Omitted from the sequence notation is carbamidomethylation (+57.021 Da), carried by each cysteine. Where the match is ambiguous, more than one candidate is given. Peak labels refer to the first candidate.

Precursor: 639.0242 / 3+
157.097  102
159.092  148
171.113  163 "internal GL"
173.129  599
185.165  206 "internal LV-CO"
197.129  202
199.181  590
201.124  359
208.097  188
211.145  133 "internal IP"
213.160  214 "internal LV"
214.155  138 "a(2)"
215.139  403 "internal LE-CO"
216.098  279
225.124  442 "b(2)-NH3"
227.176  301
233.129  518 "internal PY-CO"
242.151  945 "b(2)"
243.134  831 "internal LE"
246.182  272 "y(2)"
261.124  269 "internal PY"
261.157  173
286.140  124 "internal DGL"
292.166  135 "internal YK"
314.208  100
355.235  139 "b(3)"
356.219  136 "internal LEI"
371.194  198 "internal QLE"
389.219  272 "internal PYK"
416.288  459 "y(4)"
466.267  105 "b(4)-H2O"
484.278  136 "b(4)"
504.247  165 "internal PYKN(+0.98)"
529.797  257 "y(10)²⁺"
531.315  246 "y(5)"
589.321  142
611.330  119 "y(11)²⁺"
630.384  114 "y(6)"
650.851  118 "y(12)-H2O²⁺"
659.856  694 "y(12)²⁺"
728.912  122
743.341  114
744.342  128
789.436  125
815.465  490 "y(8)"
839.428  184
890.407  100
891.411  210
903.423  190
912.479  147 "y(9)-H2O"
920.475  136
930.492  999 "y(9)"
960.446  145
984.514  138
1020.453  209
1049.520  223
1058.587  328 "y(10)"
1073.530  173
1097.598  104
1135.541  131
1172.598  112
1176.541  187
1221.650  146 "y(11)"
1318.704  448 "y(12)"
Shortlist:
#1 LQLEIPYKN(+0.98)GQVDGLVK [99%]
Modifications: deamidation on N9 | Precursor mass error: +2.4 ppm | Explained intensity: 64% | Backbone bonds with an ion: 12 of 16 | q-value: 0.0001 | From protein: MORN repeat protein (HMPREF0397_1518, D5RE83) | Protein positions: 204-220

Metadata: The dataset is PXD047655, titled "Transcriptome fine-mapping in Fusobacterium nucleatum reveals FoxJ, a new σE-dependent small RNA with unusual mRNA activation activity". Source species: Fusobacterium nucleatum subsp. nucleatum ATCC 23726. Sample details: strain: ATCC 23726; material: cells; genome: NZ_CP028109.1. Digestion of the proteins employed trypsin. Instrument: Orbitrap Fusion, HCD.